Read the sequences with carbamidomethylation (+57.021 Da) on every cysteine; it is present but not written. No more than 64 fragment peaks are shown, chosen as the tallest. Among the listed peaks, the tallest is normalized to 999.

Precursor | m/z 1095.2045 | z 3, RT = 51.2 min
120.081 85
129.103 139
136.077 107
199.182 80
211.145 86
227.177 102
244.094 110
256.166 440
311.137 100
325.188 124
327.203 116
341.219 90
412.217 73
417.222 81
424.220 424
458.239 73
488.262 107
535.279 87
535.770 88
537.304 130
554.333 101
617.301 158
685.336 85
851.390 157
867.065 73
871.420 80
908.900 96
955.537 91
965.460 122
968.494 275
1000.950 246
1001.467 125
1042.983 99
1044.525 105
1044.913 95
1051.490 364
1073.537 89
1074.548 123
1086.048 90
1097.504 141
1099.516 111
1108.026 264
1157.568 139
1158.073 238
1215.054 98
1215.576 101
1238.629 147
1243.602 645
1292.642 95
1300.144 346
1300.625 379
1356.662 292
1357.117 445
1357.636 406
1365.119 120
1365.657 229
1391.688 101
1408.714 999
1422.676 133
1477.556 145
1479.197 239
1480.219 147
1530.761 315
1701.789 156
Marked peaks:
y23++ 1243.60
y11+ 1300.63
y19++ 1051.49
y24++ 1300.14
y8+ 968.49
y20++ 1108.03
y18++ 1000.95
y21++ M+1 1158.07
y5+ 617.30
y15++ 851.39
y15+ 1701.79
y21++ 1157.57
y9+ 1099.52
y4+ 488.26
y19-NH3++ 1042.98
y22++ 1215.05
y16++ 908.90
b6+ 685.34
y3+ 417.22
b4+ 412.22
Peptide candidates:
1. (ac)-ALANLCIGDVITAIDGENTSNMTHLEAQNR | very high
Elemental formula: C135H223N41O50S2
Precursor mass error: +9.4 ppm
Matched intensity: 35%
Bonds covered: 16 of 29
Neutral mass: 3282.592 Da
Order not fixed by the main ion series: A1-N4, L5-C6, A13-I14, G16-T19, S20-N21, T23-L25, Q28-R30

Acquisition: The analysed material came from Homo sapiens. Fragmentation by HCD.